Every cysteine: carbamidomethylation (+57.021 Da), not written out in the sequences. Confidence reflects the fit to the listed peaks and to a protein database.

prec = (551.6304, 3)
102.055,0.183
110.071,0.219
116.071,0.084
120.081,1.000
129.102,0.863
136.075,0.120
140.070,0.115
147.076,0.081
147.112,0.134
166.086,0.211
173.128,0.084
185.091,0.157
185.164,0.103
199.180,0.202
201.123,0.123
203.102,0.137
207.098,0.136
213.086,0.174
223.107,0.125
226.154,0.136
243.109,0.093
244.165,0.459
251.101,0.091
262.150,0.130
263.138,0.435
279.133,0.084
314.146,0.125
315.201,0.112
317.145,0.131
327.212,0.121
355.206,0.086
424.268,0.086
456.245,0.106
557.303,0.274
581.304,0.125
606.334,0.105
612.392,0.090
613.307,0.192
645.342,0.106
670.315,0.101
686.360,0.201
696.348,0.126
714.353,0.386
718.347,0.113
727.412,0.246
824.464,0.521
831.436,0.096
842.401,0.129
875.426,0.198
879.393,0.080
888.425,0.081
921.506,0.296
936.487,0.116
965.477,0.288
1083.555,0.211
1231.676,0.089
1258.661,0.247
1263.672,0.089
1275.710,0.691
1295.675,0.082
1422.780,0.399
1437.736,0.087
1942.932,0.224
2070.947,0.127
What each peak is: {"y1 +K": 147.11, "y2 +P": 244.17, "y3 +A": 315.20, "y5 +NQ": 557.30, "y7 +GI": 727.41, "y8 +P": 824.46, "y9 +P": 921.51, "y12 +PRT": 1275.71, "y13 +F": 1422.78, "y1-H2O": 129.10, "y2-H2O": 226.15, "b2-H2O": 213.09, "b5-H2O": 613.31, "b6-H2O": 714.35, "b9-H2O": 965.48, "b13-H2O 2+": 696.35, "a1": 102.06, "a2": 203.10, "int NQ": 243.11, "int NQA": 314.15, "int PRT": 355.21, "int PGINQA": 581.30, "int PRTPPG": 606.33, "immonium F": 120.08}
Suggested sequence: ETFPRTPPGINQAPK, 0.99
Modifications: none
Chemical formula: C74H117N21O22
Theoretical neutral mass: 1651.8682 Da
Intensity explained: 57%
Protein match: Mitotic interactor and substrate of PLK1 (Misp, Q9D279)
Protein's organism: Mus musculus

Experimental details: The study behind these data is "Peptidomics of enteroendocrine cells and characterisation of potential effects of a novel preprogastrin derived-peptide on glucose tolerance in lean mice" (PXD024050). Sample origin: Mus musculus. Take into account that no protease digestion was applied to these peptides. The mass spectrometer used for acquisition was Q Exactive.